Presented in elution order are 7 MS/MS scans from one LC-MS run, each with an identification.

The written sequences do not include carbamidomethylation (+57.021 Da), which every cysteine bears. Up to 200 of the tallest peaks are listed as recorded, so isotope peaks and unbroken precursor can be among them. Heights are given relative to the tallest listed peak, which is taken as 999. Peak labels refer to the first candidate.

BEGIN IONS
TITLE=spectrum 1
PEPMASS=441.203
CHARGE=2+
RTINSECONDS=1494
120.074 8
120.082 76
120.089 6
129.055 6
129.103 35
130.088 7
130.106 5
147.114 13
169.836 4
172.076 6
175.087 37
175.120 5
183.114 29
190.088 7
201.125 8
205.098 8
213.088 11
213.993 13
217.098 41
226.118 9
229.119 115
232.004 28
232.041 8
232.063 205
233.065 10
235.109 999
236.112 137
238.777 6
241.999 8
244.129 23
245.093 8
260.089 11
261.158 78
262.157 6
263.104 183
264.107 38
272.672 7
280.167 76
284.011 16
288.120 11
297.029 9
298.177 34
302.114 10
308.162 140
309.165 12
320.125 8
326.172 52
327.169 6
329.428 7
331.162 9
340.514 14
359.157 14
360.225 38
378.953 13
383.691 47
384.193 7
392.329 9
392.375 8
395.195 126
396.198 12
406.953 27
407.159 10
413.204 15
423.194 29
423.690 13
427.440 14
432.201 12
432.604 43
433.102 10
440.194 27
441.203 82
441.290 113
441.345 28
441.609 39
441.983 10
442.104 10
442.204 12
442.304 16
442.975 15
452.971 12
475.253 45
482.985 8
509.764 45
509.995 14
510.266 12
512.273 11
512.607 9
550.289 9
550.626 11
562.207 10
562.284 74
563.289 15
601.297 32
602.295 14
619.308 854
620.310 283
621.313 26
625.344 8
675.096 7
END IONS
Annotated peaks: 147.114 [y1 +K], 261.158 [y2 +N], 360.225 [y3 +V], 475.253 [y4 +D], 562.284 [y5 +S], 619.308 [y6 +G], 383.691 [y7++ +F], 263.104 [b2 +DF], 320.125 [b3 +G], 407.159 [b4 +S], 129.103 [y1-H2O], 130.088 [y1-NH3], 244.129 [y2-NH3], 601.297 [y6-H2O], 245.093 [b2-H2O], 302.114 [b3-H2O], 235.109 [a2], 432.201 [prec-H2O++], 441.203 [prec++], 205.098 [internal FG], 260.089 [internal GSD], 359.157 [internal GSDV], 120.082 [imm F], 130.106 [y1-H2O isotope], 236.112 [a2 isotope], 264.107 [b2 isotope], 384.193 [y7++ isotope], 563.289 [y5 isotope], 602.295 [y6-H2O isotope], 620.310 [y6 isotope], 621.313 [y6 2nd isotope]
Assignment: DFGSDVNK
Match probability: 90%
Elemental formula: C37H56N10O15; Backbone bonds with an ion: 7 of 7; Species: Homo sapiens

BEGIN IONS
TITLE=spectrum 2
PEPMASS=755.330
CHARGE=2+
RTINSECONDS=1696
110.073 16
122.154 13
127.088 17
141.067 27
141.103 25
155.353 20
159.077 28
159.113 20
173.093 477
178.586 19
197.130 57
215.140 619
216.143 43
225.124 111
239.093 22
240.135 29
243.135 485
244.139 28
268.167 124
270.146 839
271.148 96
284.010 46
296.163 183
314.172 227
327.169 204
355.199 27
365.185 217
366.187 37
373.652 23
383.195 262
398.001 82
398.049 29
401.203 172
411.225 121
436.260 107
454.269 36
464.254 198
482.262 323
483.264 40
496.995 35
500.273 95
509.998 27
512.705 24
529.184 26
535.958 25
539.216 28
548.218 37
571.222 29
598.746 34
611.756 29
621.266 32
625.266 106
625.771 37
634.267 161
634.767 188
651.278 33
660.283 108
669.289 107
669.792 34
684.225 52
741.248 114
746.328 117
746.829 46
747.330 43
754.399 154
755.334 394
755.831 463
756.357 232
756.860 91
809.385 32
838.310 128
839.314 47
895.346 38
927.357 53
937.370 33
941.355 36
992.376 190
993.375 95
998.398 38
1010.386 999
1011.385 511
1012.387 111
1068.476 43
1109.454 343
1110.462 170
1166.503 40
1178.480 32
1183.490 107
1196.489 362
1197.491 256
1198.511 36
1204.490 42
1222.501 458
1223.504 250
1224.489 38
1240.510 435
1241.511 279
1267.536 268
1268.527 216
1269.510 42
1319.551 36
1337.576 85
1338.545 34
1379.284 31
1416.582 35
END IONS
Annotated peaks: 173.093 [y2 +PG], 270.146 [y3 +P], 327.169 [y4 +G], 895.346 [y10], 1010.386 [y11 +N(deam)], 1109.454 [y12 +V], 1196.489 [y13 +S], 598.746 [y13++], 1267.536 [y14 +A], 634.267 [y14++], 243.135 [b2 +EL], 314.172 [b3 +A], 401.203 [b4 +S], 500.273 [b5 +V], 809.385 [b8 +N(deam)GH], 1068.476 [b11 +SGD], 1183.490 [b12 +D], 1240.510 [b13 +G], 1337.576 [b14 +P], 669.289 [b14++], 539.216 [y6-H2O], 992.376 [y11-H2O], 1178.480 [y13-H2O], 625.266 [y14-H2O++], 225.124 [b2-H2O], 296.163 [b3-H2O], 383.195 [b4-H2O], 482.262 [b5-H2O], 1222.501 [b13-H2O], 611.756 [b13-H2O++], 1319.551 [b14-H2O], 660.283 [b14-H2O++], 215.140 [a2], 746.328 [prec-H2O++], 755.334 [prec++], 141.067 [internal AS-H2O], 159.077 [internal AS], 110.073 [imm H], 216.143 [a2 isotope], 244.139 [b2 isotope], 271.148 [y3 isotope], 483.264 [b5-H2O isotope], 625.771 [y14-H2O++ isotope], 634.767 [y14++ isotope], 669.792 [b14++ isotope], 746.829 [prec-H2O++ isotope], 747.330 [prec-H2O++ 2nd isotope], 755.831 [prec++ isotope], 993.375 [y11-H2O isotope], 1011.385 [y11 isotope], 1012.387 [y11 2nd isotope], 1110.462 [y12 isotope], 1197.491 [y13 isotope], 1223.504 [b13-H2O isotope], 1241.511 [b13 isotope]
Assignment: ELASVN(deam)GHSGDDGPPG
Match probability: 99%
Elemental formula: C61H92N18O27; Backbone bonds with an ion: 10 of 15; Species: Homo sapiens

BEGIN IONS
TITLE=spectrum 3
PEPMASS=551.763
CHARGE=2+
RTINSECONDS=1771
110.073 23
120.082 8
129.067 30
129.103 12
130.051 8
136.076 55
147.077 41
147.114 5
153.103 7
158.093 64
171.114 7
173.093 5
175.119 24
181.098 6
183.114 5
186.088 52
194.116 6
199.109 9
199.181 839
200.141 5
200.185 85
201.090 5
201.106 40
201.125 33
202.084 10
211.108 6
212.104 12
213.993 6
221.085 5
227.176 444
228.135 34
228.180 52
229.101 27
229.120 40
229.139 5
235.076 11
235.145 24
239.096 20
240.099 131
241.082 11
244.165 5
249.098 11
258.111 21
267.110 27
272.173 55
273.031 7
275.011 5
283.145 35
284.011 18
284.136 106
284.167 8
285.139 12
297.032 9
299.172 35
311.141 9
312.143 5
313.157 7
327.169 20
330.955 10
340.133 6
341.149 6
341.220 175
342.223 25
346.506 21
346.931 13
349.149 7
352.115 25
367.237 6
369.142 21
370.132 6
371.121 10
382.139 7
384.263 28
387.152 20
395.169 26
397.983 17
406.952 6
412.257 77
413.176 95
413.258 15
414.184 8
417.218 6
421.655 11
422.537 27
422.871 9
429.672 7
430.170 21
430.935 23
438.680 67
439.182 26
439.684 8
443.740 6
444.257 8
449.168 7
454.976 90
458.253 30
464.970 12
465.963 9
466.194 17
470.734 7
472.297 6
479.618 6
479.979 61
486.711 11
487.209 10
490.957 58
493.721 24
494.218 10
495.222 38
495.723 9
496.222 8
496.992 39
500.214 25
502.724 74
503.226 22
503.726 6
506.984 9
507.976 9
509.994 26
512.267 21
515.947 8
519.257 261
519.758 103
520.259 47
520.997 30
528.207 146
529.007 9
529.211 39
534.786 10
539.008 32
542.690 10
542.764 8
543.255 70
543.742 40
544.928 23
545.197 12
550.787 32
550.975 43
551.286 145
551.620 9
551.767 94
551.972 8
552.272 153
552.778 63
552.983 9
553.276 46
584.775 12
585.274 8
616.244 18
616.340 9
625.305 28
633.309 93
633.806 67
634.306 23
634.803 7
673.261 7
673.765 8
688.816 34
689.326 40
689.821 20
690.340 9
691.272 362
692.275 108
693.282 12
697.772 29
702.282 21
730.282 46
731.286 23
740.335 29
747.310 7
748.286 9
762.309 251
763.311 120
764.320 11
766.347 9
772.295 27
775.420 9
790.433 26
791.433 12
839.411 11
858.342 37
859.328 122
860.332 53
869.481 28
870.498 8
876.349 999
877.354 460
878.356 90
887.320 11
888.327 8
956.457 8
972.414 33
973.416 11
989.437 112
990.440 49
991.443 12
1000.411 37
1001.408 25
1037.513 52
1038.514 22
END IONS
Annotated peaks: 147.077 [y1 +Q], 284.136 [y2 +H], 413.176 [y3 +E], 528.207 [y4 +D], 691.272 [y5 +Y], 762.309 [y6 +A], 876.349 [y7 +N], 438.680 [y7++], 989.437 [y8 +L], 495.222 [y8++], 227.176 [b2 +LL], 341.220 [b3 +N], 412.257 [b4 +A], 956.457 [b8], 129.067 [y1-H2O], 130.051 [y1-NH3], 267.110 [y2-NH3], 395.169 [y3-H2O], 673.261 [y5-H2O], 858.342 [y7-H2O], 859.328 [y7-NH3], 429.672 [y7-H2O++], 430.170 [y7-NH3++], 972.414 [y8-NH3], 486.711 [y8-NH3++], 199.181 [a2], 384.263 [a4], 542.764 [prec-H2O++], 543.255 [prec-NH3++], 551.767 [prec++], 158.093 [internal NA-CO], 186.088 [internal NA], 200.141 [internal LN-CO], 228.135 [internal LN], 299.172 [internal LNA], 349.149 [internal NAY], 382.139 [internal DEH], 545.197 [internal YDEH], 110.073 [imm H], 136.076 [imm Y], 200.185 [a2 isotope], 228.180 [b2 isotope], 285.139 [y2 isotope], 342.223 [b3 isotope], 413.258 [b4 isotope], 414.184 [y3 isotope], 439.182 [y7++ isotope], 439.684 [y7++ 2nd isotope], 487.209 [y8-NH3++ isotope], 495.723 [y8++ isotope], 496.222 [y8++ 2nd isotope], 529.211 [y4 isotope], 692.275 [y5 isotope], 693.282 [y5 2nd isotope], 763.311 [y6 isotope], 764.320 [y6 2nd isotope], 860.332 [y7-NH3 isotope], 877.354 [y7 isotope], 878.356 [y7 2nd isotope], 973.416 [y8-NH3 isotope], 990.440 [y8 isotope], 991.443 [y8 2nd isotope]
Assignment: LLNAYDEHQ
Match probability: 99%
Elemental formula: C48H71N13O17; Backbone bonds with an ion: 8 of 8; Species: Homo sapiens

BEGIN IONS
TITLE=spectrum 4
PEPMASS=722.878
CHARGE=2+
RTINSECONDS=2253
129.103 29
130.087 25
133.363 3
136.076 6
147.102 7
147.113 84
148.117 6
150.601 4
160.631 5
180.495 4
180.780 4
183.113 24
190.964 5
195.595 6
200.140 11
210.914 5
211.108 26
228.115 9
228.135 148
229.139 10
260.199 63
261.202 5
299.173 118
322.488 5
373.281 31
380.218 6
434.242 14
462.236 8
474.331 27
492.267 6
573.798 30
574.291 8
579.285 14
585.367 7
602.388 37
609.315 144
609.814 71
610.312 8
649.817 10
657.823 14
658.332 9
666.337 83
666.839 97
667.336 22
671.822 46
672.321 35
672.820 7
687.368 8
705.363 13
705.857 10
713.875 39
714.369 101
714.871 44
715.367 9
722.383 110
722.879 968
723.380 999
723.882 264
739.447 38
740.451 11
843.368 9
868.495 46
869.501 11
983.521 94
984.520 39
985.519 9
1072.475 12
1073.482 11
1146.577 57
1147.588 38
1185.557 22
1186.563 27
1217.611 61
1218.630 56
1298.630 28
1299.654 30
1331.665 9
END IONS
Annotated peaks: 147.113 [y1 +K], 260.199 [y2 +L], 373.281 [y3 +L], 474.331 [y4 +T], 602.388 [y5 +Q], 739.447 [y6 +H], 868.495 [y7 +E], 983.521 [y8 +D], 492.267 [y8++], 1146.577 [y9 +Y], 573.798 [y9++], 1217.611 [y10 +A], 609.315 [y10++], 1331.665 [y11 +N], 666.337 [y11++], 228.135 [b2 +LN], 299.173 [b3 +A], 462.236 [b4 +Y], 843.368 [b7 +DEH], 1072.475 [b9 +QT], 1185.557 [b10 +L], 1298.630 [b11 +L], 649.817 [b11++], 129.103 [y1-H2O], 130.087 [y1-NH3], 585.367 [y5-NH3], 657.823 [y11-NH3++], 211.108 [b2-NH3], 200.140 [a2], 434.242 [a4], 713.875 [prec-H2O++], 714.369 [prec-NH3++], 722.879 [prec++], 136.076 [imm Y], 148.117 [y1 isotope], 229.139 [b2 isotope], 261.202 [y2 isotope], 609.814 [y10++ isotope], 610.312 [y10++ 2nd isotope], 666.839 [y11++ isotope], 667.336 [y11++ 2nd isotope], 714.871 [prec-NH3++ isotope], 715.367 [prec-NH3++ 2nd isotope], 723.380 [prec++ isotope], 723.882 [prec++ 2nd isotope], 740.451 [y6 isotope], 869.501 [y7 isotope], 984.520 [y8 isotope], 985.519 [y8 2nd isotope], 1073.482 [b9 isotope], 1147.588 [y9 isotope], 1186.563 [b10 isotope]
Assignment: LNAYDEHQTLLK
Match probability: 99%
Elemental formula: C64H101N17O21; Backbone bonds with an ion: 11 of 11; Species: Homo sapiens

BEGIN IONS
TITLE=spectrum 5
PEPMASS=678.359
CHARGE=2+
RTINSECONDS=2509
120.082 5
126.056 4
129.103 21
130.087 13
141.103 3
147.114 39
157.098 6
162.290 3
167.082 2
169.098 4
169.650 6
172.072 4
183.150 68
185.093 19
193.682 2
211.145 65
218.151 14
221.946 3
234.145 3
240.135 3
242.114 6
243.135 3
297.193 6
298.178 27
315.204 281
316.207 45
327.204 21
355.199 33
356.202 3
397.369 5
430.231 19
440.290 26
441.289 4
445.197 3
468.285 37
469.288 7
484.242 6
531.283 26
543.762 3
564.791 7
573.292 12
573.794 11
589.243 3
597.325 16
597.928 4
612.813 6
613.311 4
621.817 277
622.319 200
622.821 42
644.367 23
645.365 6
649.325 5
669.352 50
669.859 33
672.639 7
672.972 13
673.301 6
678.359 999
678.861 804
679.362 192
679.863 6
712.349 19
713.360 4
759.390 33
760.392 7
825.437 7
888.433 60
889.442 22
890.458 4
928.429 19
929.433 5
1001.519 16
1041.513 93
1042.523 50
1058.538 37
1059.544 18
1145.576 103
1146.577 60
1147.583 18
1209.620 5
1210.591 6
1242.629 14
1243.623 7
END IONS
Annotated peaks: 147.114 [y1 +K], 218.151 [y2 +A], 315.204 [y3 +P], 430.231 [y4 +D], 531.283 [y5 +T], 644.367 [y6 +I], 759.390 [y7 +D], 888.433 [y8 +E], 1001.519 [y9 +I], 1058.538 [y10 +G], 1145.576 [y11 +S], 573.292 [y11++], 1242.629 [y12 +P], 621.817 [y12++], 211.145 [b2 +LP], 298.178 [b3 +S], 355.199 [b4 +G], 468.285 [b5 +I], 597.325 [b6 +E], 712.349 [b7 +D], 825.437 [b8 +I], 1041.513 [b10 +TD], 1209.620 [b12 +PA], 129.103 [y1-H2O], 130.087 [y1-NH3], 297.193 [y3-H2O], 612.813 [y12-H2O++], 183.150 [a2], 327.204 [a4], 440.290 [a5], 669.352 [prec-H2O++], 678.359 [prec++], 141.103 [internal PA-CO], 157.098 [internal PS-CO], 167.082 [internal PS-H2O], 169.098 [internal PA], 185.093 [internal PS], 242.114 [internal PSG], 243.135 [internal IE], 445.197 [internal DITD], 484.242 [internal PSGIE], 316.207 [y3 isotope], 356.202 [b4 isotope], 441.289 [a5 isotope], 469.288 [b5 isotope], 573.794 [y11++ isotope], 613.311 [y12-H2O++ isotope], 622.319 [y12++ isotope], 622.821 [y12++ 2nd isotope], 645.365 [y6 isotope], 669.859 [prec-H2O++ isotope], 678.861 [prec++ isotope], 679.362 [prec++ 2nd isotope], 679.863 [prec++ 3rd isotope], 760.392 [y7 isotope], 889.442 [y8 isotope], 1042.523 [b10 isotope], 1059.544 [y10 isotope], 1146.577 [y11 isotope], 1147.583 [y11 2nd isotope], 1243.623 [y12 isotope]
Assignment: LPSGIEDITDPAK
Match probability: 99%
Elemental formula: C59H98N14O22; Backbone bonds with an ion: 12 of 12; Species: Homo sapiens

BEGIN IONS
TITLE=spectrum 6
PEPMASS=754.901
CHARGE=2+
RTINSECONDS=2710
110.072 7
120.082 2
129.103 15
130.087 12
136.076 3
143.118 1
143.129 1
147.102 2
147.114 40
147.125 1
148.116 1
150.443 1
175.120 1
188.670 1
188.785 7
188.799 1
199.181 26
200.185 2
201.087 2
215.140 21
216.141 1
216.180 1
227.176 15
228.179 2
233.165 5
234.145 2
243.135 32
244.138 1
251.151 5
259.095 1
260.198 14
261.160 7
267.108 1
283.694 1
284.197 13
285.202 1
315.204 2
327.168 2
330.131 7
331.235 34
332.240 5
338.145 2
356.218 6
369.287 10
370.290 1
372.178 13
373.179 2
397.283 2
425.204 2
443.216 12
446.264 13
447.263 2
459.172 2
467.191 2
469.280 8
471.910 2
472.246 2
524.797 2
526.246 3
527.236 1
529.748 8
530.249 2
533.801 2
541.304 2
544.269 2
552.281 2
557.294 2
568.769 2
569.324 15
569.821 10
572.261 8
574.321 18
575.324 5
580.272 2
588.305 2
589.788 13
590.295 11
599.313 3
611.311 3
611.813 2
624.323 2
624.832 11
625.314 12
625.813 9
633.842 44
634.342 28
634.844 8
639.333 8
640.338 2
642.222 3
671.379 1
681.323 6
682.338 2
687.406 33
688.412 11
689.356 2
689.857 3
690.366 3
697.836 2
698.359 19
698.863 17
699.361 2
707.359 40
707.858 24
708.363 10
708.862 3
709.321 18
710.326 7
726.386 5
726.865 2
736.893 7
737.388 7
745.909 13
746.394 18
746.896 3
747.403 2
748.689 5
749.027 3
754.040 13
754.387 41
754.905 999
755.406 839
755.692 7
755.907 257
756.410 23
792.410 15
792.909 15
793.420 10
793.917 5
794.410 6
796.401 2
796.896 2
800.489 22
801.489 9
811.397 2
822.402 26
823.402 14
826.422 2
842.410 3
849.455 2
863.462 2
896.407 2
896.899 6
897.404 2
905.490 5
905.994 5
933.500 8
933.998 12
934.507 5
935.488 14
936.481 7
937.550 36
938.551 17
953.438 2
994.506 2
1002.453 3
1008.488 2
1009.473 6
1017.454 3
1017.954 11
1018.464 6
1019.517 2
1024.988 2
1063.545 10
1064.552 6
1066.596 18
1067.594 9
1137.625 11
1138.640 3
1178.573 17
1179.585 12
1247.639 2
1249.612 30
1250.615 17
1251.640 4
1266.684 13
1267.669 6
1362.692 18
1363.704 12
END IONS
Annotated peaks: 147.114 [y1 +K], 260.198 [y2 +I], 331.235 [y3 +A], 446.264 [y4 +D], 574.321 [y5 +Q], 687.406 [y6 +L], 800.489 [y7 +L], 937.550 [y8 +H], 469.280 [y8++], 1066.596 [y9 +E], 533.801 [y9++], 1137.625 [y10 +A], 569.324 [y10++], 1266.684 [y11 +E], 633.842 [y11++], 698.359 [y12++ +E], 243.135 [b2 +LE], 372.178 [b3 +E], 443.216 [b4 +A], 572.261 [b5 +E], 709.321 [b6 +H], 822.402 [b7 +L], 935.488 [b8 +L], 1063.545 [b9 +Q], 1178.573 [b10 +D], 589.788 [b10++], 1249.612 [b11 +A], 625.314 [b11++], 1362.692 [b12 +I], 129.103 [y1-H2O], 130.087 [y1-NH3], 557.294 [y5-NH3], 524.797 [y9-H2O++], 624.832 [y11-H2O++], 689.356 [y12-H2O++], 689.857 [y12-NH3++], 425.204 [b4-H2O], 215.140 [a2], 681.323 [a6], 794.410 [a7], 745.909 [prec-H2O++], 746.394 [prec-NH3++], 754.905 [prec++], 199.181 [internal LL-CO], 201.087 [internal EA], 227.176 [internal LL], 251.151 [internal HL], 259.095 [internal EE], 267.108 [internal EH], 330.131 [internal EEA], 338.145 [internal AEH], 459.172 [internal EEAE], 467.191 [internal EAEH], 110.072 [imm H], 148.116 [y1 isotope], 200.185 [internal LL-CO isotope], 216.141 [a2 isotope], 228.179 [internal LL isotope], 244.138 [b2 isotope], 332.240 [y3 isotope], 373.179 [b3 isotope], 447.263 [y4 isotope], 569.821 [y10++ isotope], 575.324 [y5 isotope], 590.295 [b10++ isotope], 625.813 [b11++ isotope], 634.342 [y11++ isotope], 634.844 [y11++ 2nd isotope], 688.412 [y6 isotope], 698.863 [y12++ isotope], 699.361 [y12++ 2nd isotope], 710.326 [b6 isotope], 746.896 [prec-NH3++ isotope], 747.403 [prec-NH3++ 2nd isotope], 755.406 [prec++ isotope], 755.907 [prec++ 2nd isotope], 756.410 [prec++ 3rd isotope], 801.489 [y7 isotope], 823.402 [b7 isotope], 938.551 [y8 isotope], 1064.552 [b9 isotope], 1067.594 [y9 isotope], 1179.585 [b10 isotope], 1250.615 [b11 isotope], 1363.704 [b12 isotope]
Assignment: LEEAEHLLQDAIK
Match probability: 99%
Elemental formula: C66H109N17O23; Backbone bonds with an ion: 12 of 12; Species: Homo sapiens

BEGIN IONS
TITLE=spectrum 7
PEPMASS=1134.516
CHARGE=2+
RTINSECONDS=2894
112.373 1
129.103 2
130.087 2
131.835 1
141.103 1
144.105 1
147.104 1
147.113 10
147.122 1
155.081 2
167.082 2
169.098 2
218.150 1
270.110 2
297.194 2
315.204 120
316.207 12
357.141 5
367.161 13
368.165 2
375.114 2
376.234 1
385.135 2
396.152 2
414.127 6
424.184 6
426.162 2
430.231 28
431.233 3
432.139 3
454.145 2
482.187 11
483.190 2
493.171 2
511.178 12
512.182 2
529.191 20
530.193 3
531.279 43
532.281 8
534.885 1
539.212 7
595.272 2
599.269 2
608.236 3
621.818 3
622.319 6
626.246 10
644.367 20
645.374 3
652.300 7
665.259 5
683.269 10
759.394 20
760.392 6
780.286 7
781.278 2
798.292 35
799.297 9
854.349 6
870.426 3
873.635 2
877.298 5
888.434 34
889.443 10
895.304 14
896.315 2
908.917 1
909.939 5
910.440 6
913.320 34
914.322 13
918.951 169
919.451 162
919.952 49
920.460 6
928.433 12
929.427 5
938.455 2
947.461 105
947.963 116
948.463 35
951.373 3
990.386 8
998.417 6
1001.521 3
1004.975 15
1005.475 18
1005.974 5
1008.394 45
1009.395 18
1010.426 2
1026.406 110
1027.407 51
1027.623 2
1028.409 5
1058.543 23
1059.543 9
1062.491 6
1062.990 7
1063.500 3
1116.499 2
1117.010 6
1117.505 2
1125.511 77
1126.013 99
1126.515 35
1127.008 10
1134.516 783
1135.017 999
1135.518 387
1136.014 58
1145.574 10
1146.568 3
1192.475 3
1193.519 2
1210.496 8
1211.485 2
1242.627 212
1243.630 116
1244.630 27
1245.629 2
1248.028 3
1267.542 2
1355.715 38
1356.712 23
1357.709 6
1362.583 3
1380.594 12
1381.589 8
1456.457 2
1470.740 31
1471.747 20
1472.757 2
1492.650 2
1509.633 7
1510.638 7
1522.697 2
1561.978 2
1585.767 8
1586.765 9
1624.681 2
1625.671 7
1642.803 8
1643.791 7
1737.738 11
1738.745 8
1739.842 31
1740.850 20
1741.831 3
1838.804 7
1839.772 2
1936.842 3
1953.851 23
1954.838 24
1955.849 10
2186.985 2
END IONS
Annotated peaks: 147.113 [y1 +K], 218.150 [y2 +A], 315.204 [y3 +P], 430.231 [y4 +D], 531.279 [y5 +T], 644.367 [y6 +I], 759.394 [y7 +D], 888.434 [y8 +E], 1001.521 [y9 +I], 1058.543 [y10 +G], 1145.574 [y11 +S], 1242.627 [y12 +P], 621.818 [y12++], 1355.715 [y13 +L], 1470.740 [y14 +D], 1585.767 [y15 +D], 1642.803 [y16 +G], 1739.842 [y17 +P], 870.426 [y17++], 918.951 [y18++ +P], 947.461 [y19++ +G], 1004.975 [y20++ +D], 1062.491 [y21++ +D], 375.114 [b4], 432.139 [b5 +G], 529.191 [b6 +P], 626.246 [b7 +P], 683.269 [b8 +G], 798.292 [b9 +D], 913.320 [b10 +D], 1026.406 [b11 +L], 1210.496 [b13 +PS], 1380.594 [b15 +GI], 1509.633 [b16 +E], 1624.681 [b17 +D], 1737.738 [b18 +I], 1838.804 [b19 +T], 129.103 [y1-H2O], 130.087 [y1-NH3], 297.194 [y3-H2O], 909.939 [y18-H2O++], 938.455 [y19-H2O++], 414.127 [b5-H2O], 511.178 [b6-H2O], 608.236 [b7-H2O], 665.259 [b8-H2O], 780.286 [b9-H2O], 895.304 [b10-H2O], 1008.394 [b11-H2O], 1192.475 [b13-H2O], 1362.583 [b15-H2O], 998.417 [a11], 1125.511 [prec-H2O++], 1134.516 [prec++], 141.103 [internal PA-CO], 155.081 [internal GP], 169.098 [internal PA], 270.110 [internal DGP], 367.161 [internal DGPP], 385.135 [internal DDGP], 482.187 [internal PPGDD], 595.272 [internal PPGDDL], 599.269 [internal PSGIED], 316.207 [y3 isotope], 368.165 [internal DGPP isotope], 431.233 [y4 isotope], 483.190 [internal PPGDD isotope], 512.182 [b6-H2O isotope], 530.193 [b6 isotope], 532.281 [y5 isotope], 645.374 [y6 isotope], 760.392 [y7 isotope], 799.297 [b9 isotope], 889.443 [y8 isotope], 910.440 [y18-H2O++ isotope], 914.322 [b10 isotope], 919.451 [y18++ isotope], 919.952 [y18++ 2nd isotope], 920.460 [y18++ 3rd isotope], 947.963 [y19++ isotope], 948.463 [y19++ 2nd isotope], 1005.475 [y20++ isotope], 1005.974 [y20++ 2nd isotope], 1009.395 [b11-H2O isotope], 1027.407 [b11 isotope], 1028.409 [b11 2nd isotope], 1059.543 [y10 isotope], 1062.990 [y21++ isotope], 1063.500 [y21++ 2nd isotope], 1126.013 [prec-H2O++ isotope], 1126.515 [prec-H2O++ 2nd isotope], 1127.008 [prec-H2O++ 3rd isotope], 1135.017 [prec++ isotope], 1135.518 [prec++ 2nd isotope], 1136.014 [prec++ 3rd isotope], 1146.568 [y11 isotope], 1243.630 [y12 isotope], 1244.630 [y12 2nd isotope], 1245.629 [y12 3rd isotope], 1356.712 [y13 isotope], 1357.709 [y13 2nd isotope], 1381.589 [b15 isotope], 1471.747 [y14 isotope], 1472.757 [y14 2nd isotope], 1510.638 [b16 isotope], 1586.765 [y15 isotope], 1738.745 [b18 isotope], 1740.850 [y17 isotope]
Assignment: SGDDGPPGDDLPSGIEDITDPAK
Match probability: 99%
Elemental formula: C94H146N24O41; Backbone bonds with an ion: 21 of 22; Species: Homo sapiens

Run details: The sample originates from Homo sapiens. Ions fragmented via HCD.